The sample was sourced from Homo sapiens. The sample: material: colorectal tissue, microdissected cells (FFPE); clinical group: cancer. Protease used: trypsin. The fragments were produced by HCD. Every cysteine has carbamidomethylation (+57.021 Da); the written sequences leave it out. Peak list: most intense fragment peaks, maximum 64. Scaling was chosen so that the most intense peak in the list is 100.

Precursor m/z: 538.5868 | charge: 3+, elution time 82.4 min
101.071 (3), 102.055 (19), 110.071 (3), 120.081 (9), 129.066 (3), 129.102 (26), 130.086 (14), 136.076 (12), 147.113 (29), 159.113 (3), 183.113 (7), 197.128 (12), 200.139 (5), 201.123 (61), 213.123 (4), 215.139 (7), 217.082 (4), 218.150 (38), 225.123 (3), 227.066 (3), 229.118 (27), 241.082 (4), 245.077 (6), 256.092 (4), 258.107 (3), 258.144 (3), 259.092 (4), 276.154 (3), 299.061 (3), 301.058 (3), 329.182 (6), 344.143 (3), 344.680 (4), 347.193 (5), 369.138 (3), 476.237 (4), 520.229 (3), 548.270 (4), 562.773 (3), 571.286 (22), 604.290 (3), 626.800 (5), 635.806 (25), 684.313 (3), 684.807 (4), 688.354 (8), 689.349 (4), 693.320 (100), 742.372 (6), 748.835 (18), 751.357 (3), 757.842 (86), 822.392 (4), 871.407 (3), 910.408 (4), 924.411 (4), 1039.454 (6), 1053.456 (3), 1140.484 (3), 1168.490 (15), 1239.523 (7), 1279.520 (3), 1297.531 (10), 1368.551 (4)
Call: VEDEYRAFQEEAK, high
Modifications: none
Calculated monoisotopic mass: 1612.7369 Da
Error: +1.0 ppm
From protein: Cytospin-A (SPECC1L, Q69YQ0)
Residues: 647-659
Taxon: Homo sapiens
Neutral mass: 1612.739 Da
Order not fixed by the main ion series: Y5-R6
Labelled peaks:
101.071 3 imm(Q)
102.055 19 imm(E)
110.071 3 n/a
120.081 9 imm(F)
129.066 3 n/a
129.102 26 y_1-H2O
130.086 14 y_1-NH3
136.076 12 imm(Y)
147.113 29 y_1
159.113 3 n/a
183.113 7 n/a
197.128 12 n/a
200.139 5 y_2-H2O
201.123 61 a_2
213.123 4 n/a
215.139 7 n/a
217.082 4 int. ED-CO
218.150 38 y_2
225.123 3 n/a
227.066 3 int. ED-H2O
229.118 27 b_2
241.082 4 int. EE-H2O
245.077 6 int. ED
256.092 4 n/a
258.107 3 int. QE
258.144 3 n/a
259.092 4 int. EE
276.154 3 n/a
299.061 3 n/a
301.058 3 n/a
329.182 6 y_3-H2O
344.143 3 b_3
344.680 4 n/a
347.193 5 y_3
369.138 3 n/a
476.237 4 y_4
520.229 3 n/a
548.270 4 n/a
562.773 3 y_9-NH3 2+
571.286 22 y_9 2+
604.290 3 y_5
626.800 5 y_10-H2O 2+
635.806 25 y_10 2+
684.313 3 y_11-H2O 2+
684.807 4 y_11-NH3 2+
688.354 8 n/a
689.349 4 n/a
693.320 100 y_11 2+
742.372 6 n/a
748.835 18 y_12-H2O 2+
751.357 3 y_6
757.842 86 y_12 2+
822.392 4 y_7
871.407 3 n/a
910.408 4 n/a
924.411 4 n/a
1039.454 6 n/a
1053.456 3 n/a
1140.484 3 n/a
1168.490 15 n/a
1239.523 7 n/a
1279.520 3 n/a
1297.531 10 n/a
1368.551 4 n/a